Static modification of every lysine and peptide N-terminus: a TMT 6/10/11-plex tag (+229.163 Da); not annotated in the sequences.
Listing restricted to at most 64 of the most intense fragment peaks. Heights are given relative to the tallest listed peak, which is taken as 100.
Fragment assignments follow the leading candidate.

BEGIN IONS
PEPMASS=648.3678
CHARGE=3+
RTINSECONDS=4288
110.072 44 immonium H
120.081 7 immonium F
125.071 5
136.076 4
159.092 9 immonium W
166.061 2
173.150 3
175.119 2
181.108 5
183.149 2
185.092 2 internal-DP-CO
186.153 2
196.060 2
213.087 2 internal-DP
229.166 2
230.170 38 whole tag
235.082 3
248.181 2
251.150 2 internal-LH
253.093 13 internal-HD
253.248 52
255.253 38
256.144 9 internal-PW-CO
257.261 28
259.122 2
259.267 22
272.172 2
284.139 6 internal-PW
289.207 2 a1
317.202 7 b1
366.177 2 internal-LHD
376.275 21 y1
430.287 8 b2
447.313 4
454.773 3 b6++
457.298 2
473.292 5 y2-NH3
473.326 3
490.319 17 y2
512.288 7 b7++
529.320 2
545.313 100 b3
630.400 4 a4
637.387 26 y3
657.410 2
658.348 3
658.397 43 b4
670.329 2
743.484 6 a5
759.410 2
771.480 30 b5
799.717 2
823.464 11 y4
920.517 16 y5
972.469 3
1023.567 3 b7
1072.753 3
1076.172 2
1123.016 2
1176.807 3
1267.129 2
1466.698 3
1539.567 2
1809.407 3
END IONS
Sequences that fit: {"SLDILHDPWFNK": "very strong"}
Modifications: only the fixed ones
Chemical formula: C86[13C]8H141N19[15N]2O23
Theoretical neutral mass: 1942.0718 Da
Precursor mass error: +5.0 ppm
Explained intensity: 67%
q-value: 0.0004
Source protein: Malic enzyme (KIW84_046242, A0A9D4XKS9)
Species: Pisum sativum

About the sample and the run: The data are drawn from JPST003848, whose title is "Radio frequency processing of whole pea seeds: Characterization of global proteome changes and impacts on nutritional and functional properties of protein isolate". Species sampled: Lathyrus oleraceus subsp. oleraceus. Experimental condition: material: seed protein isolate. Enzyme: trypsin. Tandem mass spectra were obtained on Q Exactive.